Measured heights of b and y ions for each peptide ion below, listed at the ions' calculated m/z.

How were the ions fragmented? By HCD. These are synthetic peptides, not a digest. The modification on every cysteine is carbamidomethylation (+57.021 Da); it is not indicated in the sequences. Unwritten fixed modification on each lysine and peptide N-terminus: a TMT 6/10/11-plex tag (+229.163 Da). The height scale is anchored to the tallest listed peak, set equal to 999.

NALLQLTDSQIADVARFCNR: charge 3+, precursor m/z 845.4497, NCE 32
175.119 150 y1
344.213 150 b1
412.203 100 y6 2+
415.250 200 b2
461.737 999 y7 2+
528.334 300 b3
596.261 50 y4
641.418 200 b4
718.857 849 y12 2+
769.477 300 b5
826.894 50 y14 2+
882.561 150 b6
883.436 100 y15 2+
947.465 100 y16 2+
1004.007 150 y17 2+
1060.549 50 y18 2+
1096.068 100 y19 2+
1098.636 200 b8
1180.615 50 b19 2+
1612.874 50 b13

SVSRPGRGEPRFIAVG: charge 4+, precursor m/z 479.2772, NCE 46
175.108 425 y2
317.202 649 b1
323.865 200 b7 3+
330.206 799 b4 2+
385.886 674 b9 3+
407.243 150 b6 2+
416.271 999 b2
418.237 425 b10 3+
470.271 674 b11 3+
485.293 175 b7 2+
503.303 425 b3
519.293 500 b12 3+
551.312 475 y10 2+
556.988 400 b13 3+
578.325 400 b9 2+
626.852 250 b10 2+
628.349 350 y12 2+
662.398 125 y6
759.451 500 y7
799.450 150 y15 2+

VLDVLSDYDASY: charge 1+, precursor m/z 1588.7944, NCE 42
329.239 250 b1
442.323 110 b2
557.350 999 b3
656.418 100 b4
769.502 30 b5
971.561 30 b7

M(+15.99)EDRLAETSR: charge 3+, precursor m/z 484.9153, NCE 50
175.119 999 y1
262.151 140 y2
363.199 360 y3
377.206 40 b1
416.735 210 y7 2+
492.241 240 y4
538.770 50 y9 2+
563.278 609 y5
676.362 330 y6

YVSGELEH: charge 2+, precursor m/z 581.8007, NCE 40
156.077 999 y1
285.119 70 y2
393.234 270 b1
492.302 160 b2
579.334 90 b3
636.355 210 b4
765.398 689 b5
878.482 130 b6
1007.525 130 b7

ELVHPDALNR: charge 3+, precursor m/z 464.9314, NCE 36
175.119 110 y1
289.162 50 y2
343.185 210 y6 2+
354.716 40 b4 2+
359.213 270 b1
402.246 70 y3
411.714 30 y7 2+
460.756 100 b6 2+
472.297 859 b2
473.283 649 y4
496.274 50 b7 2+
571.365 999 b3
588.310 529 y5
685.363 629 y6
708.424 120 b4
822.422 30 y7

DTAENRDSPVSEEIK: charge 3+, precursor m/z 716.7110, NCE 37
345.197 579 b1
376.276 999 y1
446.245 200 b2
458.738 170 b6 2+
489.360 609 y2
515.803 60 y7 2+
516.251 739 b7 2+
517.282 390 b3
559.767 190 b8 2+
608.294 40 b9 2+
618.402 410 y3
646.325 689 b4
657.828 130 b10 2+
694.883 50 y10 2+
701.344 110 b11 2+
747.445 280 y4
751.904 549 y11 2+
760.367 190 b5
765.865 250 b12 2+
830.387 470 b13 2+
834.477 739 y5
851.944 80 y13 2+
886.929 140 b14 2+
902.468 370 y14 2+
916.469 30 b6
933.545 140 y6
1030.598 300 y7
1117.630 230 y8
1232.657 80 y9
1314.649 30 b10
1401.681 20 b11
1530.723 30 b12
1659.766 40 b13

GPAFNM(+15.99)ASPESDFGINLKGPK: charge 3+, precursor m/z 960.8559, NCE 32
287.192 230 b1
376.276 140 y1
384.244 20 b2
444.308 180 y4 2+
455.282 210 b3
473.328 320 y2
500.850 200 y5 2+
530.350 829 y3
557.871 360 y6 2+
602.350 270 b4
614.413 100 y7 2+
642.924 250 y8 2+
716.458 999 y9 2+
773.971 70 y10 2+
817.488 250 y11 2+
863.428 80 b6
887.608 270 y4
930.535 639 y13 2+
974.051 180 y14 2+
1000.692 90 y5
1009.570 120 y15 2+
1021.497 290 b8
1114.735 200 y6
1176.109 110 b18 2+
1204.620 30 b19 2+
1227.819 20 y7
1247.593 30 b10
1284.840 80 y8
1297.688 20 y20 2+
1431.909 30 y9
1449.652 50 b12

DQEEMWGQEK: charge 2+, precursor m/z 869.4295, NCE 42
345.197 999 b1
376.276 579 y1
473.256 390 b2
505.318 230 y2
602.298 539 b3
633.377 70 y3
690.398 290 y4
731.341 889 b4
862.381 320 b5
876.478 110 y5
1007.518 50 y6
1048.461 50 b6
1105.482 50 b7
1136.561 20 y7
1233.541 20 b8
1265.603 10 y8

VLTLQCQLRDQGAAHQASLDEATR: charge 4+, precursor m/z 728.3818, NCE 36
175.119 130 y1
276.167 20 y2
329.239 90 b1
347.204 80 y3
442.323 50 b2
476.246 210 y4
543.370 100 b3
564.276 70 y10 2+
591.273 140 y5
641.014 100 b15 3+
656.454 50 b4
671.397 40 b9 2+
683.700 250 b16 3+
704.357 120 y6
707.379 190 b17 3+
728.911 559 b10 2+
736.390 30 b18 3+
784.513 60 b5
791.389 390 y7
792.940 30 b11 2+
812.427 50 b20 3+
821.451 200 b12 2+
856.969 609 b13 2+
861.430 30 y23 3+
862.427 619 y8
863.417 190 y16 2+
892.488 999 b14 2+
944.544 20 b6
961.017 180 b15 2+
990.485 320 y9
1127.544 40 y10
1291.641 20 y23 2+

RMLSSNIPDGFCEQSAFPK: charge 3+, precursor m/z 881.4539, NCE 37
237.168 50 y2 2+
310.702 10 y3 2+
359.218 10 b4 2+
376.276 270 y1
386.271 40 b1
402.734 10 b5 2+
459.755 190 b6 2+
473.328 999 y2
516.297 90 b7 2+
564.823 20 b8 2+
620.397 180 y3
622.337 180 b9 2+
630.396 30 b3
650.848 60 b10 2+
691.434 100 y4
724.382 20 b11 2+
778.466 150 y5
868.919 30 b13 2+
906.525 50 y6
918.503 190 b6
919.951 20 y14 2+
932.948 20 b14 2+
1031.587 100 b7
1035.567 20 y7
1195.598 20 y8
1243.667 70 b9
1300.688 20 b10

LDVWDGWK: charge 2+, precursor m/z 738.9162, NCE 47
343.254 190 b1
376.276 250 y1
458.281 999 b2
557.350 120 b3
562.355 40 y2
619.377 190 y3
734.403 40 y4
743.429 20 b4
858.456 80 b5
915.477 20 b6
920.483 20 y5
1019.551 10 y6

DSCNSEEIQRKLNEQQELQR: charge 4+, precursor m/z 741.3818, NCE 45
175.119 999 y1
303.178 150 y2
345.197 559 b1
416.262 290 y3
432.229 310 b2
545.304 70 y4
592.260 210 b3
638.036 20 y13 3+
673.363 50 y5
706.303 190 b4
721.369 20 b14 3+
724.836 10 b10 2+
757.928 20 y10 2+
764.055 10 b15 3+
793.335 100 b5
801.421 100 y6
806.741 20 b16 3+
849.755 10 b17 3+
922.377 110 b6
930.464 60 y7
1044.507 50 y8
1051.420 110 b7
1157.591 50 y9
1164.504 30 b8
1292.563 20 b9

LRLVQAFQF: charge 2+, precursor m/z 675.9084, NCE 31
166.086 60 y1
294.145 70 y2
343.254 40 b1
420.287 110 b5 2+
441.213 20 y3
455.805 210 b6 2+
499.355 20 b2
529.340 390 b7 2+
593.369 999 b8 2+
612.439 10 b3
711.508 60 b4
839.566 110 b5
910.604 210 b6
1008.562 30 y8
1057.672 400 b7
1185.731 60 b8